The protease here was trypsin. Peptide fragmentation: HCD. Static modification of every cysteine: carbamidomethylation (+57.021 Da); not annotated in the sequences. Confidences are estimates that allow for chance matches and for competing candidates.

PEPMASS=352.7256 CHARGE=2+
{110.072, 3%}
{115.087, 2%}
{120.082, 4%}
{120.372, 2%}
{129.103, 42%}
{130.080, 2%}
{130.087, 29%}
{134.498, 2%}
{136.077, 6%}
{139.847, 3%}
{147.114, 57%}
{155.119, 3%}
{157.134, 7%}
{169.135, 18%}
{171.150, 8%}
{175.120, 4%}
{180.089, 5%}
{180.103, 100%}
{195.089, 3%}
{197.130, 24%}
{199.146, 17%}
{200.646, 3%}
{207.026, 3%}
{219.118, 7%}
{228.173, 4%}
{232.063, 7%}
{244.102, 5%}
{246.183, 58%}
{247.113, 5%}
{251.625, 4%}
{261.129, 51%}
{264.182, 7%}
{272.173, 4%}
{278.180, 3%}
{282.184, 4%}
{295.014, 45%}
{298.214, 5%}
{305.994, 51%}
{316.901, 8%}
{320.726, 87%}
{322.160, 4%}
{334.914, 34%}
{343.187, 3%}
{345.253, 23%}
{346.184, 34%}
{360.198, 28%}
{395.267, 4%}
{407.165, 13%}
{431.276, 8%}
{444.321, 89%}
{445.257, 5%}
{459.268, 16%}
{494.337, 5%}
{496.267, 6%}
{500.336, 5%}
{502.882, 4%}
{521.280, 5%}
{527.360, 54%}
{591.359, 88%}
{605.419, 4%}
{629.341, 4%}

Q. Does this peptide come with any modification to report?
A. Yes, as follows: oxidation on M2.

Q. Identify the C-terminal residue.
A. It is lysine (K).

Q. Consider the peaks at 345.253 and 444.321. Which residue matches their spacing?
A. A residue mass of 99.068, that of valine (V), matches the observed gap of 99.068.

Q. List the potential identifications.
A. LM(+15.99)VVVK [99%]

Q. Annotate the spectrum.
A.
mz,ion
129.10,y1-18
130.09,y1-17
147.11,y1
197.13,b2-64
228.17,y2-18
246.18,y2
261.13,b2
298.21,int VVV
320.73,prec-64^2+
345.25,y3
346.18,int M(+15.99)VV
360.20,b3
395.27,b4-64
431.28,a4
444.32,y4
459.27,b4
494.34,b5-64
527.36,y5-64
591.36,y5

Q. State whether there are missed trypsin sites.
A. Zero missed sites.

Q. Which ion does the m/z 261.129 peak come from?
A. m/z 261.129 is identified as b2, representing the first 2 residues (LM), charge 1+.